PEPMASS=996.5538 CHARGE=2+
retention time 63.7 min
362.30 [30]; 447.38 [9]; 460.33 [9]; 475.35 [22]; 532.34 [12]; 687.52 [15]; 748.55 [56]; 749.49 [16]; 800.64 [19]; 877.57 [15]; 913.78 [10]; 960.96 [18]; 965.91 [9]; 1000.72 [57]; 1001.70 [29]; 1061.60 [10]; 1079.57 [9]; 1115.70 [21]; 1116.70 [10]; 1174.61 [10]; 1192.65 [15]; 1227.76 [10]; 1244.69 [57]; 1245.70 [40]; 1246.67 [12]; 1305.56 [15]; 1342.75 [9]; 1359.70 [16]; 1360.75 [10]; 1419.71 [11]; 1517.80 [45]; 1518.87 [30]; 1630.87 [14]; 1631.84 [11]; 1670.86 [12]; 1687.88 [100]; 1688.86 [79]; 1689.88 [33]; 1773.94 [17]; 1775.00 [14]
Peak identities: 1000.72: y9 | 1244.69: y11 | 748.55: b5 | 1517.80: y14 | 1245.70: y11 iso1 | 1518.87: y14 iso1 | 362.30: b1 | 1001.70: y9 iso1 | 475.35: b2 | 1115.70: y10 | 800.64: y7 | 749.49: b5 iso1 | 1359.70: y12 | 687.52: y6 | 877.57: b6 | 1305.56: b10 | 1192.65: b9 | 1630.87: y15 | 532.34: b3 | 1631.84: y15 iso1 | 1419.71: b11 | 1061.60: b8-H2O | 1360.75: y12 iso1 | 913.78: y8 | 1116.70: y10 iso1 | 1174.61: b9-H2O | 1227.76: y11-NH3 | 1079.57: b8 | 460.33: y4 | 1342.75: y12-NH3 | 447.38: a2
Putative IDs:
* (itraq8)-GLGTDEDSILNLLTAR, 90%
Modifications: an iTRAQ 8-plex tag on the N-terminus; Chemical formula: C78[13C]7H146N23[15N]O30; Monoisotopic mass: 1991.0842 Da; Protein match: Annexin A5 (Anxa5, P14668); Location: 28-43; Neutral mass: 1991.093 Da; Order not shown by the fragments: L13-R16

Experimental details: Sample species: Rattus rattus. The sample: material: INS-1E insulinoma cells; strain: INS-1E. The peptides come from proteins digested with trypsin. For these measurements the instrument was LTQ Orbitrap Velos and fragmentation was done by CID. Fragments were measured at unit resolution, so match them within 0.5 m/z.